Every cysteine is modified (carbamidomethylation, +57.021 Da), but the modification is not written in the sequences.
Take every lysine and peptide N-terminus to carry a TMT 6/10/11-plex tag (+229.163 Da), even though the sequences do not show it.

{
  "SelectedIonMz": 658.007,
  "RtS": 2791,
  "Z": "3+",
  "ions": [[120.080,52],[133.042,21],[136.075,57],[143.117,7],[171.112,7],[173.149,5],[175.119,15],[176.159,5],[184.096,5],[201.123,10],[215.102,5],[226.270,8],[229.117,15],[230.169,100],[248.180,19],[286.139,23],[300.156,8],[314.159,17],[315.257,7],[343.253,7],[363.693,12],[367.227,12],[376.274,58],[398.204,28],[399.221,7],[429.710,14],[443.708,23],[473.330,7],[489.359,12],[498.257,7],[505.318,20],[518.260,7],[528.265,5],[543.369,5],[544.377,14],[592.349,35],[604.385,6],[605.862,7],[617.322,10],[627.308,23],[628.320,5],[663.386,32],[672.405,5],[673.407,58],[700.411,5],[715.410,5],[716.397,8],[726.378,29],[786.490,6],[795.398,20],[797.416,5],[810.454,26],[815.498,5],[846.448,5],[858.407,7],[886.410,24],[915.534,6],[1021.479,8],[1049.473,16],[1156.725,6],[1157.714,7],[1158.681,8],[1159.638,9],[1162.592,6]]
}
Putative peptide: HMEVCYIFASEK - 0.99
Modified residues: only the fixed ones
Theoretical neutral mass: 1971.0000 Da
Matched intensity: 58%
Cleavages seen: 10 of 11
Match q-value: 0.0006
Source protein: Gem-associated protein 4 (GEMIN4, P57678)
Position in protein: 418-429
Organism: Homo sapiens
Residues the ladder does not order: M2-E3
Explained peaks: 376.274 y1, 505.318 y2, 592.349 y3, 663.386 y4, 810.454 y5, 367.227 b1, 627.308 b3, 314.159 b3²⁺, 726.378 b4, 363.693 b4²⁺, 886.410 b5, 443.708 b5²⁺, 1049.473 b6, 1021.479 a6, 201.123 internal EV-CO, 229.117 internal EV, 120.080 imm F, 133.042 imm C(cam), 136.075 imm Y, 230.169 intact tag

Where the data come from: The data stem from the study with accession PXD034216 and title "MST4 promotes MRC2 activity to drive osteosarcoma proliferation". Biological source: Homo sapiens. The protease used was trypsin. The instrument was Orbitrap Fusion, and the fragmentation method was HCD.